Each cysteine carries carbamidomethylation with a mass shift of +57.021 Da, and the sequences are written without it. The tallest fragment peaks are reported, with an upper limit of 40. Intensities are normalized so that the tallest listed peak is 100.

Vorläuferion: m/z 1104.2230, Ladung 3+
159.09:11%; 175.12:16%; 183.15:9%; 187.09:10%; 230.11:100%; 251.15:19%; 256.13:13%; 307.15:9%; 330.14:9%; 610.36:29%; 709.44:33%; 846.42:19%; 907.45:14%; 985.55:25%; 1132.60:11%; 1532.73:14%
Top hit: HLFLVVFEFSGATNEVVLYWENTGSQLPN [90%]
Molecular formula: C155H224N36O45
Calculated monoisotopic mass: 3309.6346 Da
Mass error: +3.8 ppm
Explained intensity: 61%
Bond coverage: 5 of 28
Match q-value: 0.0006
Observed mass: 3309.647 Da
Residues whose order the peaks leave open: H1-L2, F3-V6, F7-E8, F9-E15, V16-L27, P28-N29
Peak annotations:
  230.11 y2 +PN
  251.15 b2 +HL
  709.44 b6
  985.55 b8 +FE
  846.42 b15++
  159.09 imm(W)

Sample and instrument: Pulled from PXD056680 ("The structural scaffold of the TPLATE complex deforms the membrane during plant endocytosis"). Organism of origin: Arabidopsis thaliana. Proteolytic enzyme: trypsin.